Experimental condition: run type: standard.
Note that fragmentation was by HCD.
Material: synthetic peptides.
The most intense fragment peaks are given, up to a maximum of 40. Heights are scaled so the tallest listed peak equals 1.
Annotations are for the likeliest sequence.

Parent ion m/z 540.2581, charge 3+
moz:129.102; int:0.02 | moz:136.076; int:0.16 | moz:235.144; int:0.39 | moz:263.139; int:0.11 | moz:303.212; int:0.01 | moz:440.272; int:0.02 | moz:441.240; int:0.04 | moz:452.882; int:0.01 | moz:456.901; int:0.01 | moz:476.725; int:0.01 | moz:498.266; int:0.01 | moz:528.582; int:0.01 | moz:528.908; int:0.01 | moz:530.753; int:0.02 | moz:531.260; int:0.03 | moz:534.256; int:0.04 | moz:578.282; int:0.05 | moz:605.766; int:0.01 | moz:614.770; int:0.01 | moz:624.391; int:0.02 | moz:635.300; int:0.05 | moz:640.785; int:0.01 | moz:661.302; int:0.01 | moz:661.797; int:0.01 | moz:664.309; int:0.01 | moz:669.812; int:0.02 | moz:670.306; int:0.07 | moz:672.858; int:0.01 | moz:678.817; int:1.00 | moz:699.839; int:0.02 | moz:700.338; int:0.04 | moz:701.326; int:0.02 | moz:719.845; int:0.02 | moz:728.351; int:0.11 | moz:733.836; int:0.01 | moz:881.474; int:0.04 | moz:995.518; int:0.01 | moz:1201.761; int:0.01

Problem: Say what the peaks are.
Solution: {"303.212": "y2 +RK", "440.272": "y3 +H", "624.391": "y5 +AI", "881.474": "y7 +PC[+57.0215]", "441.240": "y7++", "995.518": "y8 +N", "498.266": "y8++", "578.282": "y9++ +C[+57.0215]", "635.300": "y10++ +N", "678.817": "y11++ +S", "452.882": "y11+++", "728.351": "y12++ +V", "263.139": "b2 +YV", "129.102": "y1-H2O", "669.812": "y11-H2O++", "670.306": "y11-NH3++", "719.845": "y12-NH3++", "235.144": "a2", "534.256": "precursor-H2O+++", "136.076": "Imm-Y"}

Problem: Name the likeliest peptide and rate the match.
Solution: YVSNC[+57.0215]NPC[+57.0215]AIHRK
Chance of being right: 0.99
Alternatives: none in contention